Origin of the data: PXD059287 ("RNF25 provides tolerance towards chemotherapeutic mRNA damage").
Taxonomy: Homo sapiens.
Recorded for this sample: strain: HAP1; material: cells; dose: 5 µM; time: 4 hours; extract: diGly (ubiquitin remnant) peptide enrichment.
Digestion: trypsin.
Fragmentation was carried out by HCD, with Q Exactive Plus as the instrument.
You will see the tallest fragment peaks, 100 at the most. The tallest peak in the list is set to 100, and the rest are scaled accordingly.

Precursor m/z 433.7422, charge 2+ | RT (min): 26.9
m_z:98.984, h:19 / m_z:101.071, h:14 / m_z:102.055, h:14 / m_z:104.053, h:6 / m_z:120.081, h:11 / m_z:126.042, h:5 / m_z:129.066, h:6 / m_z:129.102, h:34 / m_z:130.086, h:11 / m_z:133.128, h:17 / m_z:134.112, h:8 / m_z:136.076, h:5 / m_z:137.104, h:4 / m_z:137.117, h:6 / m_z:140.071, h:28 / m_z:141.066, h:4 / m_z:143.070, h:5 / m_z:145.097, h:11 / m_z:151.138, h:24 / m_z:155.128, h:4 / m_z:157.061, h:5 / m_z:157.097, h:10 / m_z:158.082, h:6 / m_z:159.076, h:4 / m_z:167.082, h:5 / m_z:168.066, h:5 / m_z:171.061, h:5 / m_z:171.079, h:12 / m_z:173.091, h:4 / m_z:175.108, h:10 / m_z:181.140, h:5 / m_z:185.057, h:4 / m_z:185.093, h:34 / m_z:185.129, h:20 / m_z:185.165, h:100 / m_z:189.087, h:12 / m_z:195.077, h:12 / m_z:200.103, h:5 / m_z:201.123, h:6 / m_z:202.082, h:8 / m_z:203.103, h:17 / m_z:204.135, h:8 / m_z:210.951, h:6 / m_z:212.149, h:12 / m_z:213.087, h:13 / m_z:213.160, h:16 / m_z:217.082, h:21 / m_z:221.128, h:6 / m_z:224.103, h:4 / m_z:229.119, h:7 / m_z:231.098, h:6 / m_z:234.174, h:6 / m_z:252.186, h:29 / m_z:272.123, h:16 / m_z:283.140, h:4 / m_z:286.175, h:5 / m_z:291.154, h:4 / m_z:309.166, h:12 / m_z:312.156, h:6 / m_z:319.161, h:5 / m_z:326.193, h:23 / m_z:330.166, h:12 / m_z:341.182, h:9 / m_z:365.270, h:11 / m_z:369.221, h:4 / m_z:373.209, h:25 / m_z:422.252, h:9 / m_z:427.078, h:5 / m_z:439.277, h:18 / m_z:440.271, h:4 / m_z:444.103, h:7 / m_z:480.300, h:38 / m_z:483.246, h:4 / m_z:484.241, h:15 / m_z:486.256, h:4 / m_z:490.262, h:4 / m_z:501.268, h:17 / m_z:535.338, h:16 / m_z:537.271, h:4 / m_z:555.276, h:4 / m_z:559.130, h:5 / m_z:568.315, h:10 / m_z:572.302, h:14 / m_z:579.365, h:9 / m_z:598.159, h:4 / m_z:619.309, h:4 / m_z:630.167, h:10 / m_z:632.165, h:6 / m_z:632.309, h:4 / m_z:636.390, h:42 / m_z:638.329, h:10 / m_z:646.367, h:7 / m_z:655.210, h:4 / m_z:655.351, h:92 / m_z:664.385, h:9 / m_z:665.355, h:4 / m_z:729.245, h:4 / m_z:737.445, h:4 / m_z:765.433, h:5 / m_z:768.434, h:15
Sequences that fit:
1. ETGVDLTK(+4): 99%
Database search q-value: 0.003; Protein: Stress-70 protein, mitochondrial (HSPA9, P38646); Order not shown by the fragments: none
Marked peaks: 636.390: y6, 480.300: y4, 252.186: y2, 151.138: y1, 203.103: a2, 133.128: y1-H2O, 102.055: a1, 213.087: b2-H2O, 365.270: y3, 579.365: y5, 134.112: y1-NH3, 231.098: b2, 234.174: y2-H2O, 369.221: y7²⁺, 737.445: y7